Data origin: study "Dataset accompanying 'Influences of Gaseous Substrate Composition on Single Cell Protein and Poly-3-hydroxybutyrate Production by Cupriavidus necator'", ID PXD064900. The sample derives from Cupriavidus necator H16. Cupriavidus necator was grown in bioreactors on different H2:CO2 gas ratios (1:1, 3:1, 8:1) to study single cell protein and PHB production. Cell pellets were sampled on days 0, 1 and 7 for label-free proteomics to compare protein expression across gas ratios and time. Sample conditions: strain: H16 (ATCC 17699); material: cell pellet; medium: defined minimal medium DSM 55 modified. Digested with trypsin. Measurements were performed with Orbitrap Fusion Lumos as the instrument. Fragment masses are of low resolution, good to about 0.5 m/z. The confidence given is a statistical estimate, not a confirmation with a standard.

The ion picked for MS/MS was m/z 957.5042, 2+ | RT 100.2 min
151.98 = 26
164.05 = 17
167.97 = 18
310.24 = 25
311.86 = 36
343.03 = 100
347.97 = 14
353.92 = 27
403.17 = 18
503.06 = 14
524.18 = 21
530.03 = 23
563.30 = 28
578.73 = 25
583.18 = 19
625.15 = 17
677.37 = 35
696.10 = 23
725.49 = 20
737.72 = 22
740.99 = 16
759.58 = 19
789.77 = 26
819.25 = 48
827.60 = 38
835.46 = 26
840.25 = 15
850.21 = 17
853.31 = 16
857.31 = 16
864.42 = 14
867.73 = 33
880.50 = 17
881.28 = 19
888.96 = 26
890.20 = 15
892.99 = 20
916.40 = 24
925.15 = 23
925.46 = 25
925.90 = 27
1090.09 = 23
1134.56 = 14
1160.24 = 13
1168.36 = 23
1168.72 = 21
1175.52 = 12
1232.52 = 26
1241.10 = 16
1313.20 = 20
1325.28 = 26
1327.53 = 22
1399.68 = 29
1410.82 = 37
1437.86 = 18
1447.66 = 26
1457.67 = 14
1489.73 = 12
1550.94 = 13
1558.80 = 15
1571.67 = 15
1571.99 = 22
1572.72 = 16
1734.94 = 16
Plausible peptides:
  EAVLGLVAM(+15.99)KDALEDPAR: good, 90%
Modifications: oxidation on M9
Elemental formula: C82H140N22O28S
Monoisotopic mass: 1912.9928 Da
Precursor error: +0.5 ppm
Bond coverage: 5 of 17
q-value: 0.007
Taxon: Cupriavidus necator
Observed mass: 1912.994 Da
Residues whose order the peaks leave open: A2-L6, A8-L13, E14-D15, P16-R18
Ions assigned:
| m/z | ion |
|---|---|
| 343.03 | y3 +PAR |
| 1232.52 | y11 |
| 892.99 | y17^2+ |
| 583.18 | b6 |
| 1327.53 | b13 |
| 1571.99 | b15 +ED |
| 725.49 | a8 |